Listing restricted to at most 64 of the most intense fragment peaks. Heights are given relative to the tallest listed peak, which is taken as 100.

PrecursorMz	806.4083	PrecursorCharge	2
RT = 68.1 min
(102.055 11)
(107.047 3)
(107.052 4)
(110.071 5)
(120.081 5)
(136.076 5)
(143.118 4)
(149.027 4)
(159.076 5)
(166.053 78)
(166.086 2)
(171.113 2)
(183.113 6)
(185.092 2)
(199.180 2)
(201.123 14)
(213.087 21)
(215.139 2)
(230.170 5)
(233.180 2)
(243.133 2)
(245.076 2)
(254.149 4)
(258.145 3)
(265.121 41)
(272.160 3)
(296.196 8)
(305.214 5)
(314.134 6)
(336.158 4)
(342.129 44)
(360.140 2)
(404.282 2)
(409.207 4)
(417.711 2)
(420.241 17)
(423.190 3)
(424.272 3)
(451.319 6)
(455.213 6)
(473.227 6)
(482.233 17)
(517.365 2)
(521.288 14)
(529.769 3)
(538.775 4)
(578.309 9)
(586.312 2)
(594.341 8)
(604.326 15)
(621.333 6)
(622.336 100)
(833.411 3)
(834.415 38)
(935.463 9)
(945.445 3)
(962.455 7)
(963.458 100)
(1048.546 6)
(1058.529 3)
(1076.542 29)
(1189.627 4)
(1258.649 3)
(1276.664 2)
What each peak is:
| m/z | ion |
|---|---|
| 102.06 | imm E |
| 143.12 | internal AV-CO |
| 159.08 | internal SA |
| 166.05 | y1 |
| 171.11 | internal AV |
| 185.09 | internal PD-CO |
| 201.12 | y2-CH4SO |
| 213.09 | internal PD |
| 215.14 | internal EL-CO |
| 243.13 | internal EL |
| 245.08 | internal DE |
| 258.15 | internal SAV |
| 265.12 | y2 |
| 272.16 | y3-CH4SO |
| 305.21 | intact tag |
| 314.13 | internal TPD |
| 336.16 | y3 |
| 342.13 | internal PDE |
| 420.24 | b1 |
| 423.19 | y4 |
| 455.21 | internal PDEL |
| 521.29 | b2 |
| 594.34 | a3 |
| 604.33 | b3-H2O |
| 622.34 | b3 |
| 834.42 | b5 |
| 935.46 | a6 |
| 945.45 | b6-H2O |
| 963.46 | b6 |
| 1048.55 | a7 |
| 1058.53 | b7-H2O |
| 1076.54 | b7 |
| 1189.63 | b8 |
| 1258.65 | b9-H2O |
| 1276.66 | b9 |
What it could be:
  [TMTpro]-DTTPDELLSAVM[Oxidation] (99%)
Calculated monoisotopic mass: 1610.8034 Da; Precursor mass error: -0.8 ppm; Share of listed intensity explained: 82%; Cleavages seen: 10 of 11; Protein match: 3-ketoacyl-CoA thiolase, peroxisomal (ACAA1, P09110); Residues: 58-69; Species: Homo sapiens; Neutral mass: 1610.802 Da; Termini: one end was not made by the enzyme

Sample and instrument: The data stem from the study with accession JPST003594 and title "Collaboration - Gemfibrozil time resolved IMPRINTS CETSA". Species: Homo sapiens. Time-resolved IMPRINTS-CETSA (thermal shift proteomics) study of PC3 prostate cancer cells treated with 1 mM gemfibrozil, to find proteins whose thermal stability changes over time after treatment. DMSO control and four treatment times (30 min, 2 h, 6 h, 12 h) in three biological replicates were TMT16-multiplexed per heating temperature and fractionated before LC-MS. Sample details: strain: PC3; fraction: 5. Enzymatic digestion was performed using trypsin. MS2 spectra: HCD, acquired on Q Exactive.